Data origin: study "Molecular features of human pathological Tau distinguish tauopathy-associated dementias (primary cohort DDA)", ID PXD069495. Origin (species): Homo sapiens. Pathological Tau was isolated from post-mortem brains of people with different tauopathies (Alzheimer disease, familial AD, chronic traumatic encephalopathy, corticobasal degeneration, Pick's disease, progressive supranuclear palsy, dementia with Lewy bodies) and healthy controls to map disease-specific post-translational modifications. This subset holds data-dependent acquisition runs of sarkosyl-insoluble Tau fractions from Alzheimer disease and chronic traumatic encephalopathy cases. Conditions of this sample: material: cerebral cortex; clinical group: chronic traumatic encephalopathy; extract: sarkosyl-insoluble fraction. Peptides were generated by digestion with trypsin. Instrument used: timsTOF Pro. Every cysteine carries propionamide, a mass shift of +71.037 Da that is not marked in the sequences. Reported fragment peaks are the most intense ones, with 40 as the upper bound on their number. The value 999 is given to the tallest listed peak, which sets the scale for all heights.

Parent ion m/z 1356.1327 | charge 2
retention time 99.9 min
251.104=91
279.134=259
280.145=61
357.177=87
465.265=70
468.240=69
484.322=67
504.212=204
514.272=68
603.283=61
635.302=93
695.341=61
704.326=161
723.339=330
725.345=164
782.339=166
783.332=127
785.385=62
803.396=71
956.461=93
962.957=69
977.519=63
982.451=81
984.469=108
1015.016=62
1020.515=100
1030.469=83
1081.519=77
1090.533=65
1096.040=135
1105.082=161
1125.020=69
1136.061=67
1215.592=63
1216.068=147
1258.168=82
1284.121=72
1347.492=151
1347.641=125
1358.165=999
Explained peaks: 279.134 y2 | 357.177 internal-IGGE | 504.212 y5-H2O | 635.302 y6 | 695.341 a6 | 723.339 b6 | 782.339 y7 | 982.451 y9 | 1020.515 b9 | 1081.519 y10 | 1347.641 precursor-NH3++
Top candidate: FPSEYVPTVFDNYAVTVM[Oxidation]IGGEPY, 90%
Molecular formula: C127H179N25O39S | Monoisotopic mass: 2710.2513 Da | Mass error: -0.2 ppm | Share of listed intensity explained: 31% | Backbone bonds with an ion: 7 of 23 | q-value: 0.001 | Neutral mass: 2710.251 Da | Termini: one end was not made by the enzyme | Order not shown by the fragments: F1-V6, P7-V9, F10-A14, T16-V17, I19-E22, P23-Y24